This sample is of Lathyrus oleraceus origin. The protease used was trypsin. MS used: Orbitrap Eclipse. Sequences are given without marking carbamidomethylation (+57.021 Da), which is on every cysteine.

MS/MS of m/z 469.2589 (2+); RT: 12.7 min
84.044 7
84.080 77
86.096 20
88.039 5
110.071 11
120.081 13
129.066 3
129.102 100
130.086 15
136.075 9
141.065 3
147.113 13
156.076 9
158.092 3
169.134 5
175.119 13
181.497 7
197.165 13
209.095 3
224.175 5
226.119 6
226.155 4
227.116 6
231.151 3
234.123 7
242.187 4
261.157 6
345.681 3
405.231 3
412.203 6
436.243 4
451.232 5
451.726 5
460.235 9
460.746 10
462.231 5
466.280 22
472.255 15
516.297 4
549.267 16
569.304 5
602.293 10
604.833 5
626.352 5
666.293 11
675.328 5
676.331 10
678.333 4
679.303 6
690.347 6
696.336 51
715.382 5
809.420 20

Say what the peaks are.
147.113 → y1
261.157 → y2
462.231 → y4
549.267 → y5
696.336 → y6
809.420 → y7
242.187 → b2
129.102 → y1-H2O
130.086 → y1-NH3
678.333 → y6-H2O
679.303 → y6-NH3
224.175 → b2-H2O
460.746 → precursor-NH3²⁺
84.080 → K-NH3 immonium
86.096 → L/I immonium
120.081 → F immonium

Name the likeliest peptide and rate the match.
KIFSSNNK
Assignment confidence: very high, 99%
Not ruled out: none